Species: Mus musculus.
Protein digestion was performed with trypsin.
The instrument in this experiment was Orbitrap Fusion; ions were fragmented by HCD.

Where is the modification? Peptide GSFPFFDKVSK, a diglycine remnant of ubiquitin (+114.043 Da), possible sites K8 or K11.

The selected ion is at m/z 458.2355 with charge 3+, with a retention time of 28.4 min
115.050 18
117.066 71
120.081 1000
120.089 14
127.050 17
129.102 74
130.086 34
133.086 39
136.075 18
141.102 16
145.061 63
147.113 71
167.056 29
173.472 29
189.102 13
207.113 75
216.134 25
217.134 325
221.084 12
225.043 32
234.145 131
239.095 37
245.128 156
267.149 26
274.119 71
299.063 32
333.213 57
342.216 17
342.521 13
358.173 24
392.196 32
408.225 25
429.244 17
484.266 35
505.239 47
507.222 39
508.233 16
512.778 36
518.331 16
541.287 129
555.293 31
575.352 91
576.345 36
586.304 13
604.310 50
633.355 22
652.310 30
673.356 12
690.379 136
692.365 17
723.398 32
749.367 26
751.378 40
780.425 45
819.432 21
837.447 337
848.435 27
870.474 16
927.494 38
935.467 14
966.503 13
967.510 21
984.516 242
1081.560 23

The modification is on K8: GSFPFFDK(gg)VSK. The ions y1 at 147.113, y2 at 234.145 and y3 at 333.213 fit K8 and not K11.

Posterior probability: 99%
Fragment annotation:
117.066	a2
120.081	Imm-F
127.050	b2-H2O
129.102	y1-H2O
130.086	y1-NH3
145.061	b2
147.113	y1
216.134	y2-H2O
217.134	internal-FP-CO
234.145	y2
245.128	internal-FP
274.119	b3-H2O
333.213	y3
342.216	internal-K(gg)V
358.173	internal-DK(gg)
392.196	internal-FPF
429.244	internal-K(gg)VS
505.239	internal-FDK(gg)
507.222	internal-PFFD
541.287	y8^2
575.352	y4
604.310	internal-FDK(gg)V
652.310	internal-FFDK(gg)
673.356	y5-NH3
690.379	y5
749.367	internal-PFFDK(gg)
819.432	y6-H2O
837.447	y6
848.435	internal-PFFDK(gg)V
966.503	y7-H2O
984.516	y7
1081.560	y8